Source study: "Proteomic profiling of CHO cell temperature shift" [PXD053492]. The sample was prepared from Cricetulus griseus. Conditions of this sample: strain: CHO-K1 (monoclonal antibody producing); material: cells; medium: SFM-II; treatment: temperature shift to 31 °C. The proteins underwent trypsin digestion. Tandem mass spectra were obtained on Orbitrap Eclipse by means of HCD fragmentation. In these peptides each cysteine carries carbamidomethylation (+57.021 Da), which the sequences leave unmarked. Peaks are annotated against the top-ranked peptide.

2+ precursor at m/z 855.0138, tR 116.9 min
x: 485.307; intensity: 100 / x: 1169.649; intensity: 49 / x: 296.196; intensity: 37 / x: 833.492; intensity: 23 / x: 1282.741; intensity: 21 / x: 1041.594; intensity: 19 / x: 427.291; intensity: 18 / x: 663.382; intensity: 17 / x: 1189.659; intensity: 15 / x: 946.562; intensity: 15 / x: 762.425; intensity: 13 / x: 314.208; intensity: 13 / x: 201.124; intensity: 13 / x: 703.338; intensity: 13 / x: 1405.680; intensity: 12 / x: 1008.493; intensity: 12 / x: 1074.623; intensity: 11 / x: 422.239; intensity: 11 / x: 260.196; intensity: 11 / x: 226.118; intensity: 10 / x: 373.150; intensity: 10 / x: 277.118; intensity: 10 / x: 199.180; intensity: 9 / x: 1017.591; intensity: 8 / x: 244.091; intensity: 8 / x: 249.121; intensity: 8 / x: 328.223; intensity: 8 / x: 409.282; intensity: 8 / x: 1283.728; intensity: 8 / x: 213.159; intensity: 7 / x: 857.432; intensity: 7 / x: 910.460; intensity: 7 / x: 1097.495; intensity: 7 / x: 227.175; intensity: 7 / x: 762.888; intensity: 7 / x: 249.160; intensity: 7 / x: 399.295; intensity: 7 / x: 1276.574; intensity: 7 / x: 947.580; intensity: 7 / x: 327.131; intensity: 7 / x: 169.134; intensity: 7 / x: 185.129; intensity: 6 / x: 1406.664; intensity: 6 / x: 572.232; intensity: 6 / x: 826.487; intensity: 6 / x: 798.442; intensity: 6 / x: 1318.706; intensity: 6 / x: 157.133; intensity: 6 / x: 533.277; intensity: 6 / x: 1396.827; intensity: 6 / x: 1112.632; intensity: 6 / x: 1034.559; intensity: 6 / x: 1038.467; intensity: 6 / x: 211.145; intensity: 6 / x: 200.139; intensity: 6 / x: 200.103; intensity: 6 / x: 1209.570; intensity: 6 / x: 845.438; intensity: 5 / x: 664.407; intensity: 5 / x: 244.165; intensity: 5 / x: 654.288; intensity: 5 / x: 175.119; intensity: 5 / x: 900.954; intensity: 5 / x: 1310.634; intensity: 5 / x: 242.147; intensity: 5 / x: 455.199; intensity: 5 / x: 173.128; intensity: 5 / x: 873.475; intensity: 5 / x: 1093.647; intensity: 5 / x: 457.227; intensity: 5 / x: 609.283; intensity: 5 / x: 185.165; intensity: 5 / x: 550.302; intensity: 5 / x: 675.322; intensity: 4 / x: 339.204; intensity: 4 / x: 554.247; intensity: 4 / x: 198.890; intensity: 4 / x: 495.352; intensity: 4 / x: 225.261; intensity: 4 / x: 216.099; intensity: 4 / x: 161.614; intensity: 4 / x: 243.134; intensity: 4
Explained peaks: 173.13 [a2]; 201.12 [b2]; 216.10 [internal GAS]; 242.15 [internal LGA]; 260.20 [y2]; 296.20 [b3-H2O]; 314.21 [b3]; 328.22 [internal TIL]; 339.20 [internal IPQ]; 399.30 [a4]; 409.28 [b4-H2O]; 427.29 [b4]; 485.31 [y4]; 1041.59 [y9]; 1112.63 [y10]; 1169.65 [y11]; 1282.74 [y12]
Match: VTILLGASQDLIPQLK
P(correct): 0.99
Modifications: none | Chemical formula: C78H137N19O23 | Error: -0.2 ppm | Explained intensity: 41% | Source protein: Catechol O-methyltransferase (Comt, G3HEP7) | Neutral mass: 1708.013 Da | Order taken from the database: V1-T2, S8-I12, P13-Q14, L15-K16
Likely co-fragmented peptide: EFNEDGALAVLQQFK (2+), giving 277.12 [b2]; 422.24 [y3]; 550.30 [y4]; 663.38 [y5]; 833.49 [y7]; 1074.62 [y10]; 1189.66 [y11]; 1318.71 [y12]